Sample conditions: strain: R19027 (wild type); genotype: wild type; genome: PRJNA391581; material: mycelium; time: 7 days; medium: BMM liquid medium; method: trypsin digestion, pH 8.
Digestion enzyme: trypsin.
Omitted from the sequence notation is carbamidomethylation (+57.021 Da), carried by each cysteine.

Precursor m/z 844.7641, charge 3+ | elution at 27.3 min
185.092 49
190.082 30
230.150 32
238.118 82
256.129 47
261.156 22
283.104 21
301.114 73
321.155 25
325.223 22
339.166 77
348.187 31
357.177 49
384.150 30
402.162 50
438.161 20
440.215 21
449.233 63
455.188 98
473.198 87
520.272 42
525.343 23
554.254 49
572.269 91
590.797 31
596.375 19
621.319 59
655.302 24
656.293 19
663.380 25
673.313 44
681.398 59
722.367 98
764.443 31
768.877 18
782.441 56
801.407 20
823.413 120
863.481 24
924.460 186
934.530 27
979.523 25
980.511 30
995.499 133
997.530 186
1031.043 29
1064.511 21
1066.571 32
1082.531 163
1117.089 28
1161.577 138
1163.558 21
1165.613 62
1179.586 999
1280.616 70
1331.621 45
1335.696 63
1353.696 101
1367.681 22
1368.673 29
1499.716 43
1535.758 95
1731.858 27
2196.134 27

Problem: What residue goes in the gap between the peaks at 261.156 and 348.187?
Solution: Gap: 87.031 | Match: serine (S) | Residue mass: 87.032

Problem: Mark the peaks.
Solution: 1179.586 -> y12, 997.530 -> b10, 924.460 -> y9, 1082.531 -> y11, 1161.577 -> y12-H2O, 995.499 -> y10, 823.413 -> y8, 1353.696 -> b14, 455.188 -> b5-H2O, 722.367 -> y7, 1535.758 -> y16, 572.269 -> b6, 473.198 -> b5, 238.118 -> internal-PAS-H2O, 301.114 -> b3, 449.233 -> y4, 1335.696 -> b14-H2O, 1165.613 -> b12, 621.319 -> y6, 402.162 -> b4, 554.254 -> b6-H2O, 185.092 -> internal-PS, 357.177 -> internal-PAST, 256.129 -> internal-PAS, 673.313 -> b7, 520.272 -> y5, 230.150 -> internal-TK, 348.187 -> y3, 384.150 -> b4-H2O, 980.511 -> b10-NH3, 1731.858 -> y18, 979.523 -> b10-H2O, 655.302 -> b7-H2O, 325.223 -> internal-KPV, 261.156 -> y2, 1064.511 -> y11-H2O, 283.104 -> b3-H2O, 801.407 -> b8, 656.293 -> b7-NH3

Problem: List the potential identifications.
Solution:
1) DGQTAVTKPVPASTPSATTTTATSNK 0.99

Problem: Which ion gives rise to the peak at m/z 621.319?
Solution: The peak at m/z 621.319 is the ion y6, which here means the last 6 residues (TATSNK), charge 1+.

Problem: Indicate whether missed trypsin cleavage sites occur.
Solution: Zero missed sites.